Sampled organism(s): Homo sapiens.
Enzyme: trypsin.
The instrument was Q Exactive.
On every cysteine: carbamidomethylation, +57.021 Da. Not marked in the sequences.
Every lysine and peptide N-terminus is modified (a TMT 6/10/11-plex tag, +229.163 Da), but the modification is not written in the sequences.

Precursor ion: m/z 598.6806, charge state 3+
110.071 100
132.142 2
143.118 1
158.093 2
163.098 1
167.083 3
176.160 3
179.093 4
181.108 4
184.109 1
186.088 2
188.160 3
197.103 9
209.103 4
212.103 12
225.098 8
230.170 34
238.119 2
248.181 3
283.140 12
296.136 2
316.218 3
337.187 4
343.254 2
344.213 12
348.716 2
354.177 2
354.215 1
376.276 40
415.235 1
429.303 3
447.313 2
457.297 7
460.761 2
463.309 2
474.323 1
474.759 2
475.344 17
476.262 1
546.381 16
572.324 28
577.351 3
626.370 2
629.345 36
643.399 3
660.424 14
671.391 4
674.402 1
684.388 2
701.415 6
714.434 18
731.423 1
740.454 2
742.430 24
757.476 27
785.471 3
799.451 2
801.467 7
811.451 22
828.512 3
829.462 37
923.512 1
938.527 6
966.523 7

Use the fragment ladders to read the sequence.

For precursor m/z 598.6806 and charge 3+: neutral mass 1793.020 Da.

y series, reading in from the C-terminus, initial value water plus a proton (19.018):
y1 376.276: +357.258 = K(+229.16)
y2 475.344: +99.068 = V
y3 546.381: +71.037 = A
y4 660.424: +114.043 = N
y5 757.476: +97.052 = P
y6 828.512: +71.036 = A
From the final y ion to the whole peptide (MH+): 965.52 = a gap that this step does not resolve

The b-ion series, read from the N-terminus, with a start of 1.007 (one proton):
b1 344.213: +343.206 = N with the terminal +229.16
b2 457.297: +113.084 = L/I
b3 572.324: +115.027 = D
b4 629.345: +57.021 = G
b5 742.430: +113.085 = L/I
b6 829.462: +87.032 = S
b7 966.523: +137.061 = H

The spectrum matches NLDGISHAPNAVK, whose calculated mass is 1793.020 Da. The masses do not tell L from I, so that choice is not read from the ladders.

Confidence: very strong
What each peak is: 376.276 y1+, 475.344 y2+, 546.381 y3+, 660.424 y4+, 757.476 y5+, 828.512 y6+, 344.213 b1+, 457.297 b2+, 572.324 b3+, 629.345 b4+, 742.430 b5+, 829.462 b6+, 966.523 b7+, 643.399 y4-NH3+, 740.454 y5-NH3+, 811.451 b6-H2O+, 474.759 b7-H2O++, 316.218 a1+, 429.303 a2+, 714.434 a5+, 801.467 a6+, 938.527 a7+, 158.093 NA-CO internal, 181.108 HA-CO internal, 184.109 PN-CO internal, 186.088 NA internal, 197.103 SH-CO internal, 209.103 HA internal, 212.103 PN internal, 225.098 SH internal, 283.140 APN internal, 296.136 SHA internal, 354.177 APNA internal, 110.071 imm H, 230.170 tag ion